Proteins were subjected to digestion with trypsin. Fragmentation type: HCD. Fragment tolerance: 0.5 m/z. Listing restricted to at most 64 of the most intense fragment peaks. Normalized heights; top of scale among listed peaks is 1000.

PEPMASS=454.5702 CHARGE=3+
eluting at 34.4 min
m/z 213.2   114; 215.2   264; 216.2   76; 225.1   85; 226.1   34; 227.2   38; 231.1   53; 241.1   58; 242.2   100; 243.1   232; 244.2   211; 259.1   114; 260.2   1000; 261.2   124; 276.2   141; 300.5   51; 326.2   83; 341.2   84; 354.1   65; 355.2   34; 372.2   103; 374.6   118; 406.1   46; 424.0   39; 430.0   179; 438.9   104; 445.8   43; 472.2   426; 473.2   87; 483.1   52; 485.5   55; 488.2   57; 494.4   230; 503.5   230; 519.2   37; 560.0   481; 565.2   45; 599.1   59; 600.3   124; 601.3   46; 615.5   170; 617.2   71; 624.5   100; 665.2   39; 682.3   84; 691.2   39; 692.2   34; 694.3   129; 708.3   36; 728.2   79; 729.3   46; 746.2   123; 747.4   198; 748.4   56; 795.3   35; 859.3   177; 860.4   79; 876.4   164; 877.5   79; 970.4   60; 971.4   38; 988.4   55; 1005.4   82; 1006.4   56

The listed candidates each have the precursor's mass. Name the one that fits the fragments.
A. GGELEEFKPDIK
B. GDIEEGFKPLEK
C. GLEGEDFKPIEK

Option A.

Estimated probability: 99%
Peak labels: y2 +IK at 260.2 | y4 +PD at 472.2 | y5 +K at 600.3 | y6 +F at 747.4 | y6(2+) at 374.6 | y7 +E at 876.4 | y7(2+) at 438.9 | y8 +E at 1005.4 | y8(2+) at 503.5 | y9(2+) +L at 560.0 | y10(2+) +E at 624.5 | b8(2+) at 445.8 | y2-18 at 242.2 | y2-17 at 243.1 | y8-17 at 988.4 | b9-17 at 970.4 | b9(2+) or y8-18(2+) at 494.4 | y4 M+1 at 473.2 | y5 M+1 at 601.3 | y6 M+1 at 748.4 | y7 M+1 at 877.5 | b9-17 M+1 at 971.4 | y8 M+1 at 1006.4